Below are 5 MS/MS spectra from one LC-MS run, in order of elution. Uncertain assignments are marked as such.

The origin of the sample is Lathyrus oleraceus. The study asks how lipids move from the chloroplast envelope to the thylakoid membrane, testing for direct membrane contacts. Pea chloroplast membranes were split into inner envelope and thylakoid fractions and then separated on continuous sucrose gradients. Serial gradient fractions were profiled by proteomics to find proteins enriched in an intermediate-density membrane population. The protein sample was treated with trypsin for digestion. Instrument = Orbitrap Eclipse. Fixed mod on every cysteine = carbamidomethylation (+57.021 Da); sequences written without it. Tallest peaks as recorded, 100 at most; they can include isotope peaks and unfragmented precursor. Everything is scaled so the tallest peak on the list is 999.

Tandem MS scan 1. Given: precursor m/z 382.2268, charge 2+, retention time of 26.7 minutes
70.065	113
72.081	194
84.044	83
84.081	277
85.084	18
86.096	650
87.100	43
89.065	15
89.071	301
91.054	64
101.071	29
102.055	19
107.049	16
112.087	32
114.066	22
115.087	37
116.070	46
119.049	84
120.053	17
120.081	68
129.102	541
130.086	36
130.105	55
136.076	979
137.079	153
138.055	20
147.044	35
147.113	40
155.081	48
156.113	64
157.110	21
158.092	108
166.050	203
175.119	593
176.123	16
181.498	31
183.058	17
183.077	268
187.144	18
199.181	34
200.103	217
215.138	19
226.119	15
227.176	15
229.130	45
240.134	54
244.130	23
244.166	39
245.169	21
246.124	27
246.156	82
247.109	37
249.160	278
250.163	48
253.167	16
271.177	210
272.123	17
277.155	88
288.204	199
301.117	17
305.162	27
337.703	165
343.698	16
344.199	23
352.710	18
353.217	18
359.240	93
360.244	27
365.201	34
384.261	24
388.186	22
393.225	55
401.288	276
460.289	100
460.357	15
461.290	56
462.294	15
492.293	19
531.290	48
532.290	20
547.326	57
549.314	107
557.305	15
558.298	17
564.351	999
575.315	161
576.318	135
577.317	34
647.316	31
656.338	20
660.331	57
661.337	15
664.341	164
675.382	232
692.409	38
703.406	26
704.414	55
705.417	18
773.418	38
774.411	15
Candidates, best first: not identified

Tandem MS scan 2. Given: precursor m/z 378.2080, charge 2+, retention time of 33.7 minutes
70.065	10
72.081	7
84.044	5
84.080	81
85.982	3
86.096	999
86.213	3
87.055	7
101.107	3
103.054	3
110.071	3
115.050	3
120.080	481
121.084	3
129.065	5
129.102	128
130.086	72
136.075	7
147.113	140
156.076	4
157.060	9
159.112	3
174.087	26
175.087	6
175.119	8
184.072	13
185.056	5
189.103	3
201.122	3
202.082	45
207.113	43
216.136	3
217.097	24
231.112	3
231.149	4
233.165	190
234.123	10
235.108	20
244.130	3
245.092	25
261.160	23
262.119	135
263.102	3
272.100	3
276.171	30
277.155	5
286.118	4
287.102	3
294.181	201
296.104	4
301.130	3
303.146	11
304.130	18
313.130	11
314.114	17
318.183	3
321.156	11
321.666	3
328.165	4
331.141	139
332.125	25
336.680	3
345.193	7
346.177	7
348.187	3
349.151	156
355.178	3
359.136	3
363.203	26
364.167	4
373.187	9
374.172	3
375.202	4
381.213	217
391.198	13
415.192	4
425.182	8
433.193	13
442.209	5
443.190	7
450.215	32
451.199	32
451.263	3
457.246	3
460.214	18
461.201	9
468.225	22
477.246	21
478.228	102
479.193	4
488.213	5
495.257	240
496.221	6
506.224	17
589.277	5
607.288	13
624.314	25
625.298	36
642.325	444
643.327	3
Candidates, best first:
1) LFGFGSK, uncertain
Peak identities: K-NH3 immonium at 84.080 | L/I immonium at 86.096 | K immonium at 101.107 | F immonium at 120.080 | F immonium M+1 at 121.084 | y1-H2O at 129.102 | y1-NH3 at 130.086 | y1 at 147.113 | y2-H2O at 216.136 | a2 at 233.165 | b2 at 261.160 | internal GFG at 262.119 | b3 at 318.183 | y6²⁺ at 321.666 | internal GFGS at 349.151 | y5-H2O at 477.246 | y5-NH3 at 478.228 | y5 at 495.257 | y6-H2O at 624.314 | y6-NH3 at 625.298 | y6 at 642.325 | y6 M+1 at 643.327

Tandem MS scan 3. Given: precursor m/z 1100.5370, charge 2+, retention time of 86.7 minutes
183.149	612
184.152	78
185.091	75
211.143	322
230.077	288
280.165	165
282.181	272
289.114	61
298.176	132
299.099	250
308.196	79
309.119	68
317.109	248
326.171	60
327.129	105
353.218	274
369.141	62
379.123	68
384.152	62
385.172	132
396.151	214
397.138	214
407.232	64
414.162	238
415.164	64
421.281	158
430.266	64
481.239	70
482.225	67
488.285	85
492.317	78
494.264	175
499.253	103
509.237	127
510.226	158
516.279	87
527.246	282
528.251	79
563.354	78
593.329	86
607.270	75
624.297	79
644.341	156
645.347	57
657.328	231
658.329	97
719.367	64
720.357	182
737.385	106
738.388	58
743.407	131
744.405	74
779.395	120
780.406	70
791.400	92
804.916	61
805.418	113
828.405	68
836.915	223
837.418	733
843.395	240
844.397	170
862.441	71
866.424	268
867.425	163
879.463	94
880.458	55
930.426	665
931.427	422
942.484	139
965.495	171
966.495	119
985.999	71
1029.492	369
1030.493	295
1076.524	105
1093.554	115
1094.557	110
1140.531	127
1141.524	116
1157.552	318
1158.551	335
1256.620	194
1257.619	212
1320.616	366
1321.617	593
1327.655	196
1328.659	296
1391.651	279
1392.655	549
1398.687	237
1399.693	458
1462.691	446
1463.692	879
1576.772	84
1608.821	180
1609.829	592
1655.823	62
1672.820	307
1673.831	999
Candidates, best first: none found

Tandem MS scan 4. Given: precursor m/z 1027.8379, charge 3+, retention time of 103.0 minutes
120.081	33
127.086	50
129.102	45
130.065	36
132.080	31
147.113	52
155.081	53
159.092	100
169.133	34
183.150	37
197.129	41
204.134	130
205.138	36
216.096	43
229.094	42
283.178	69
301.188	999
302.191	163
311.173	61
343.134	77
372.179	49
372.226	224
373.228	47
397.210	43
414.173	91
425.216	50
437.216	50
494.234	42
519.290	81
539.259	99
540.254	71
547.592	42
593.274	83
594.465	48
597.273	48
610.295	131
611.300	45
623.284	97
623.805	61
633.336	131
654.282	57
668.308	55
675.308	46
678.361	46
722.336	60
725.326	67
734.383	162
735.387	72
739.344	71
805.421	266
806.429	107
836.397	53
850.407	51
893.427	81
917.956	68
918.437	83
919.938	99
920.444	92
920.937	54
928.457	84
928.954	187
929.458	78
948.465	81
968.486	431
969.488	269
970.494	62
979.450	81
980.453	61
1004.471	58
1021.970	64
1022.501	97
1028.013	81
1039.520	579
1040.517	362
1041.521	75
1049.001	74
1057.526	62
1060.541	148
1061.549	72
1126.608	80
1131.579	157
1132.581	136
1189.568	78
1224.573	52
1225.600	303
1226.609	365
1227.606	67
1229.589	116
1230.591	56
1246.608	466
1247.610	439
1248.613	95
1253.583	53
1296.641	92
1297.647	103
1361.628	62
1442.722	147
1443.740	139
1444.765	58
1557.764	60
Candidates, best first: unassigned
Part of the spectrum fits: GPIENLADHLADPVNNNAWAYATNFAPGK, 3+, precursor 1027.50. Ions: y1 at 147.113 | b2 at 155.081 | y2 at 204.134 | y3 at 301.188 | y4 at 372.226 | b4 at 397.210 | y5 at 519.290 | y6 at 633.336 | y7 at 734.383 | y8 at 805.421 | y9 at 968.486 | y10 at 1039.520 | b10 at 1060.541 | b11 at 1131.579 | y11 at 1225.600 | b12 at 1246.608 | y12 at 1296.641 | b14 at 1442.722

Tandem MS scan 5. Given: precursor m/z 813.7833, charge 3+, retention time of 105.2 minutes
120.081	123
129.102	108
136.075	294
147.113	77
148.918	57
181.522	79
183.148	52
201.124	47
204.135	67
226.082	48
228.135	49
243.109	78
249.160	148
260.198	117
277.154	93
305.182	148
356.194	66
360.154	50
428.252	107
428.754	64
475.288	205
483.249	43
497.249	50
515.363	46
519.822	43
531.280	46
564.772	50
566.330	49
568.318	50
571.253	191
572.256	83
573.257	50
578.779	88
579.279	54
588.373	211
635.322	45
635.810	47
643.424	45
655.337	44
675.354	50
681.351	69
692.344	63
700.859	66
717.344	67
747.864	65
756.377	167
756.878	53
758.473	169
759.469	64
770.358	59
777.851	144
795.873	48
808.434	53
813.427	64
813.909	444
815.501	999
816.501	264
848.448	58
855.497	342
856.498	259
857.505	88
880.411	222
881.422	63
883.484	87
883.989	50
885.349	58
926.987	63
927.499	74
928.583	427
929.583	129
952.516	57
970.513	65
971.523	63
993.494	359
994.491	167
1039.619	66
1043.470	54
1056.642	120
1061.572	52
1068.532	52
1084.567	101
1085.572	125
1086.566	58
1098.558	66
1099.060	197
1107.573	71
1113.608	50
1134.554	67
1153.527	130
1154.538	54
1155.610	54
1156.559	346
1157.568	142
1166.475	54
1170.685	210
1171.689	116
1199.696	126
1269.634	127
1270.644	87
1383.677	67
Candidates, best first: no reliable match
Part of the spectrum fits: KKDDTEYIYLNQLGGILGLTGK, 3+, precursor 813.78. Ions: y1 at 147.113 | y2 at 204.135 | y3 at 305.182 | y5 at 475.288 | y6 at 588.373 | b6 at 717.344 | y8 at 758.473 | y9 at 815.501 | b7 at 880.411 | y10 at 928.583 | b8 at 993.494 | y11 at 1056.642 | b9 at 1156.559 | y12 at 1170.685 | b10 at 1269.634 | b11 at 1383.677